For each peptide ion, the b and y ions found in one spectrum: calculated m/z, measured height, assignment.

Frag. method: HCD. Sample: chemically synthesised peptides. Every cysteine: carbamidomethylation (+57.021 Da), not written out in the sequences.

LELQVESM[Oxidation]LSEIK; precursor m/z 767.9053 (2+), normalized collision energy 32
147.1128	30	y(1)
243.1339	100	b(2)
260.1969	13	y(2)
356.2180	17	b(3)
389.2395	7	y(3)
476.2715	15	y(4)
484.2766	6	b(4)
583.3450	7	b(5)
736.3909	9	y(6)
823.4230	18	y(7)
952.4656	40	y(8)
1051.5339	52	y(9)
1179.5925	9	y(10)
1275.6136	7	b(11)
1292.6766	7	y(11)

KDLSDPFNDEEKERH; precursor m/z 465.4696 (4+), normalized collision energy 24
156.0768	6	y(1)
244.1292	2	b(2)
280.1397	1	b(5)++
312.1779	2	y(2)
328.6661	7	b(6)++
349.6826	3	y(5)++
357.2133	9	b(3)
414.2039	3	y(6)++
434.2021	100	y(10)+++
441.2205	2	y(3)
444.2453	8	b(4)
471.7174	11	y(7)++
472.5444	3	y(11)+++
528.7389	98	y(8)++
559.2722	54	b(5)
569.3154	2	y(4)
602.2731	43	y(9)++
650.7994	48	y(10)++
656.3250	15	b(6)
698.3580	1	y(5)
708.3129	2	y(11)++
803.3934	1	b(7)

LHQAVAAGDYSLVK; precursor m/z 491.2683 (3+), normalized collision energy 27
147.1128	9	y(1)
225.6266	3	b(4)++
246.1812	7	y(2)
251.1503	11	b(2)
275.1608	4	b(5)++
305.1840	3	y(5)++
310.6794	9	b(6)++
346.1979	2	b(7)++
359.2653	4	y(3)
379.2088	12	b(3)
391.2082	4	y(7)++
426.7267	7	y(8)++
446.2973	17	y(4)
450.2459	41	b(4)
462.2453	3	y(9)++
549.3143	41	b(5)
609.3607	32	y(5)
620.3515	54	b(6)
679.8568	4	y(13)++
691.3886	7	b(7)
724.3876	26	y(6)
781.4091	100	y(7)
852.4462	39	y(8)
863.4370	4	b(9)
923.4833	26	y(9)

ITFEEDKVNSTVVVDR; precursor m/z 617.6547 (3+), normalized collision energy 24
175.1190	5	y(1)
215.1390	29	b(2)
290.1459	3	y(2)
294.1792	1	y(5)++
389.2143	8	y(3)
488.2827	26	y(4)
491.2500	18	b(4)
538.7666	1	b(9)++
558.8222	3	y(10)++
582.2826	3	b(10)++
587.3511	14	y(5)
616.3357	6	y(11)++
620.2926	1	b(5)
632.8064	3	b(11)++
680.8570	17	y(12)++
682.3406	1	b(12)++
688.3988	5	y(6)
745.3783	25	y(13)++
775.4308	5	y(7)
818.9125	100	y(14)++
863.4146	1	b(7)
869.4363	39	y(15)++
889.4738	4	y(8)
962.4829	3	b(8)